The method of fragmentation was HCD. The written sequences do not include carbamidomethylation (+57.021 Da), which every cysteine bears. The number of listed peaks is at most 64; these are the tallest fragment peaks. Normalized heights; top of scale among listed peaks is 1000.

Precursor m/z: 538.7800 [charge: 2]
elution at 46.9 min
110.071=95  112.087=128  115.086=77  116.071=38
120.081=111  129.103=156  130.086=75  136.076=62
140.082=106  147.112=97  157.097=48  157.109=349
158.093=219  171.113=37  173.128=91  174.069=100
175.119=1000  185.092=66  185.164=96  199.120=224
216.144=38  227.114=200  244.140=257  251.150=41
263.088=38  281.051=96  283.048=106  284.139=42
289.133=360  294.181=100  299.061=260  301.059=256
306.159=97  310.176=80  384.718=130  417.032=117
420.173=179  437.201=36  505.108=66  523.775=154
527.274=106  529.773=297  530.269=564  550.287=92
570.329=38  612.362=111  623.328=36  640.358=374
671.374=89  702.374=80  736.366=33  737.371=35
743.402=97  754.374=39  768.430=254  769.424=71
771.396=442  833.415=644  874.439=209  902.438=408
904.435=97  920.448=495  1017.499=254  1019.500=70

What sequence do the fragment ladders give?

For precursor m/z 538.7800 and charge 2+: neutral mass 1075.545 Da.

y ladder, read from the C-terminal end, beginning with water plus a proton (19.018):
y1 175.119: +156.101 = R
y2 306.159: +131.040 = M
y3 437.201: +131.042 = M
y4 550.287: +113.086 = L/I
y5 736.366: +186.079 = W
y6 833.415: +97.049 = P
y7 920.448: +87.033 = S
Taking the last y ion from MH+ leaves 156.10 = R

The b series is read from the N-terminus and starts from a proton (1.007):
b2 244.140: +243.133 = possibly D + K, or R + S (order not shown)
b4 527.274: +283.134 = possibly P + W (order not shown)
b5 640.358: +113.084 = L/I
b6 771.396: +131.038 = M
b7 902.438: +131.042 = M
Gap from the last b ion to MH+ - H2O: 156.10 = R

The match is the peptide RSPWLMMR. Its calculated mass is 1075.542 Da. Telling L from I takes more than these masses.

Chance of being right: 99%
Matched peaks: 112.087 = immonium R-NH3, 157.097 = internal SP-CO, 157.109 = y_1-H2O, 158.093 = y_1-NH3, 175.119 = y_1, 185.092 = internal SP, 216.144 = a_2, 227.114 = b_2-NH3, 244.140 = b_2, 263.088 = internal MM, 284.139 = internal PW, 289.133 = y_2-NH3, 306.159 = y_2, 420.173 = y_3-NH3, 437.201 = y_3, 527.274 = b_4, 529.773 = precursor-H2O²⁺, 530.269 = precursor-NH3²⁺, 550.287 = y_4, 612.362 = a_5, 623.328 = b_5-NH3, 640.358 = b_5, 736.366 = y_5, 743.402 = a_6, 754.374 = b_6-NH3, 771.396 = b_6, 833.415 = y_6, 874.439 = a_7, 902.438 = b_7, 920.448 = y_7